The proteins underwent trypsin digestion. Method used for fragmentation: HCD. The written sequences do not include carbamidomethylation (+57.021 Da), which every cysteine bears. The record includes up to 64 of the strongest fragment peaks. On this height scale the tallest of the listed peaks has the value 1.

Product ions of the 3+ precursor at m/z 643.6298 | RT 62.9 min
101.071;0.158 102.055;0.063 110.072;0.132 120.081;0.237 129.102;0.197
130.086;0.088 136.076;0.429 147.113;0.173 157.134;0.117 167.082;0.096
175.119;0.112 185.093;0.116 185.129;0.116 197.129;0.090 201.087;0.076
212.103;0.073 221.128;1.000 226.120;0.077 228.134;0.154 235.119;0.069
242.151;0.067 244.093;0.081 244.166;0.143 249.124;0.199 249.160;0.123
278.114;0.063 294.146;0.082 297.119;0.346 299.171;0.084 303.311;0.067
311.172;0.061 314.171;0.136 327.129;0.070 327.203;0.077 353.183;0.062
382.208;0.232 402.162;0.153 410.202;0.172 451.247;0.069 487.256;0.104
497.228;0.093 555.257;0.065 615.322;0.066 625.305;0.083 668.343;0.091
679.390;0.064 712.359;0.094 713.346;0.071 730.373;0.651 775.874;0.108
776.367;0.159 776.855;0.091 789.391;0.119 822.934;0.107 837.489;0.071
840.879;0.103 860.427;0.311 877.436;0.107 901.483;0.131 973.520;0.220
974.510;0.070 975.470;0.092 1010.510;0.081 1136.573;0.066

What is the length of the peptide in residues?
Length: 16 residues.

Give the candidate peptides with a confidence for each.
TFEGDENYLAEQCKPK, probability 99%

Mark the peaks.
y1 at 147.11, y2 at 244.17, y6 at 789.39, y7 at 860.43, y8 at 973.52, y8(2+) at 487.26, y9 at 1136.57, y13(2+) at 776.37, y14(2+) at 840.88, b2 at 249.12, y1-H2O at 129.10, y1-NH3 at 130.09, a2 at 221.13, internal LAE at 314.17, immonium Q at 101.07, immonium E at 102.06, immonium F at 120.08, immonium Y at 136.08

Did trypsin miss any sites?
It has none.

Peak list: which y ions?
y1, y2, y6, y7, y8, y9, y13 and y14.

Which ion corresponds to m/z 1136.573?
m/z 1136.573 is assigned as y9, that is, the last 9 residues (YLAEQCKPK), charge 1+.

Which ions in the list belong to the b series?
b2.